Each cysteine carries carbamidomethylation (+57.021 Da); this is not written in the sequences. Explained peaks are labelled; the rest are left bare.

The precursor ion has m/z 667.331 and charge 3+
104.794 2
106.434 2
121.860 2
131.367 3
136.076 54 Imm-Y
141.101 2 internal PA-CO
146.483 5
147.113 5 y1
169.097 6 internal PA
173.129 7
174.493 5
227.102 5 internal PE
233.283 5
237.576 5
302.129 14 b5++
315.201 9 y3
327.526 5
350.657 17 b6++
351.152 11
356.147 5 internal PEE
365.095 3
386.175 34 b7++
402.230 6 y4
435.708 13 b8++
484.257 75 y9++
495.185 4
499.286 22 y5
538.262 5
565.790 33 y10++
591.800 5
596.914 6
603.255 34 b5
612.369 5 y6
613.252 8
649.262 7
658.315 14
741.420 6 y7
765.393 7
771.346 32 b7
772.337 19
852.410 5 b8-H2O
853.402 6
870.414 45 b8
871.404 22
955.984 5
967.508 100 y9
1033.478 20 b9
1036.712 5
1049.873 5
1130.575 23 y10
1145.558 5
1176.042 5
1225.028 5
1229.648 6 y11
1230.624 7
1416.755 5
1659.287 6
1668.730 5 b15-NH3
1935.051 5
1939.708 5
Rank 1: HSSYQPAVYPEEIPSPAK
Probability correct: 99%
Modified residues: none
Observed mass: 1998.971 Da
Order not fixed by the main ion series: H1-Q5, P10-E11, P16-A17

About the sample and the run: Recorded for this sample: run type: standard. Fragmentation by HCD. The peptides are synthetic standards.